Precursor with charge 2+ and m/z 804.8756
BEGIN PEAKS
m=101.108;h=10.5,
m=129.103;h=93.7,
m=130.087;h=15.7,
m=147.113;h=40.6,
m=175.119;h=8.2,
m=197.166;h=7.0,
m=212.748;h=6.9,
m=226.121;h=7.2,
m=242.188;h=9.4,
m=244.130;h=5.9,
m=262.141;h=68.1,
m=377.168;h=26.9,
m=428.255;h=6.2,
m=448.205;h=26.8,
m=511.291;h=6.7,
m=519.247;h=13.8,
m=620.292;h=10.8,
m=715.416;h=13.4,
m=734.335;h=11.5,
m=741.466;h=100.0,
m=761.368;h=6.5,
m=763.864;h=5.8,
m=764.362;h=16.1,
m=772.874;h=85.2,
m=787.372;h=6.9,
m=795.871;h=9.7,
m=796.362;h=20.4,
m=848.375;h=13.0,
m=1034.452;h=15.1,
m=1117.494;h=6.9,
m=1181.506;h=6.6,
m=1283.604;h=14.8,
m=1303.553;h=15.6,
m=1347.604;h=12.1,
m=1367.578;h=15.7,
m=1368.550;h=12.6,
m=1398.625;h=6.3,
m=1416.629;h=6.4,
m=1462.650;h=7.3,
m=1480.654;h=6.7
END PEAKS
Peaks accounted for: 147.113 y1 +K; 262.141 y2 +D; 377.168 y3 +D; 448.205 y4 +A; 519.247 y5 +A; 620.292 y6 +T; 734.335 y7 +N; 848.375 y8 +N; 1034.452 y9 +W; 1181.506 y10 +M[Oxidation]; 1367.578 y12 +GE; 1480.654 y13 +L; 242.188 b2 +KL; 428.255 b4 +GE; 761.368 b6 +M[Oxidation]W; 1347.604 b12; 1462.650 b13 +D; 129.103 y1-H2O; 130.087 y1-NH3; 244.130 y2-H2O; 1117.494 y10-CH4SO; 1303.553 y12-CH4SO; 511.291 b5-CH4SO; 1283.604 b12-CH4SO; 1398.625 b13-CH4SO; 101.108 a1; 772.874 prec-CH4SO++; 795.871 prec-H2O++; 796.362 prec-NH3++
Best hit: KLGEM[Oxidation]WNNTAADDK, 99%
Molecular formula: C67H105N19O25S
Mass error: +7.3 ppm
Share of listed intensity explained: 76%
Bond coverage: 12 of 13
Measured neutral mass: 1607.737 Da

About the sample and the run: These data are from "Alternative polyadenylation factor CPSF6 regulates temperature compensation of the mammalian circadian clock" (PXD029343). Source organism: Homo sapiens. Experimental condition: strain: U-2 OS; material: cells. enzyme=trypsin. The peptide ions were fragmented by HCD; the mass spectrometer was Q Exactive HF.